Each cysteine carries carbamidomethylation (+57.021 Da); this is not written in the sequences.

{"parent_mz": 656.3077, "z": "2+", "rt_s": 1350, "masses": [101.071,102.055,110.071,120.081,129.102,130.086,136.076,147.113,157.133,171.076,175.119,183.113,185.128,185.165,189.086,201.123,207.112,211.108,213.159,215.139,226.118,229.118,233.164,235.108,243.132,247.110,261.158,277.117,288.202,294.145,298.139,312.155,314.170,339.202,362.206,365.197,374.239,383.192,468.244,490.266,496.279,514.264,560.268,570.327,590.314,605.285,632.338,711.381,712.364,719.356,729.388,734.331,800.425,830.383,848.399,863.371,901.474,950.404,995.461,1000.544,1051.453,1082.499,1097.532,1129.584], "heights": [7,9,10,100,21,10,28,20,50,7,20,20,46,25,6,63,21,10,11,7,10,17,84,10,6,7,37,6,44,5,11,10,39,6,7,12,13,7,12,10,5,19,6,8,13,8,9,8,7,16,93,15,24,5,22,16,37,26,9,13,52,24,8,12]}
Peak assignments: 175.119 y1 +R; 288.202 y2 +L; 490.266 y4 +SD; 605.285 y5 +D; 734.331 y6 +E; 863.371 y7 +E; 950.404 y8 +S; 1051.453 y9 +T; 261.158 b2 +FL; 362.206 b3 +T; 294.145 y5-H2O^2; 560.268 b5-H2O; 233.164 a2; 102.055 imm(E); 120.081 imm(F)
Hits:
  FLTSEEDSDLR [near certain]
PTMs: none
Molecular formula: C55H86N14O23
Mass error: +1.4 ppm
Matched intensity: 34%
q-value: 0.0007
Order taken from the database: F1-L2, S8-D9
Likely also present: EVSFEESEGGIK, 2+, precursor 655.81. Ions: 147.113 y1; 229.118 b2; 374.239 y4; 590.314 y6; 719.356 y7; 848.399 y8; 995.461 y9; 1082.499 y10

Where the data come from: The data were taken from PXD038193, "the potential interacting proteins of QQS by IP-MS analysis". Organism: Arabidopsis thaliana. Experimental condition: material: anthers; time: flower stage 12-15; genotype: QQS overexpression (35S:QQS-GFP); extract: anti-GFP immunoprecipitation. Peptides were generated by digestion with trypsin. Fragment spectra were generated by HCD and measured on LTQ.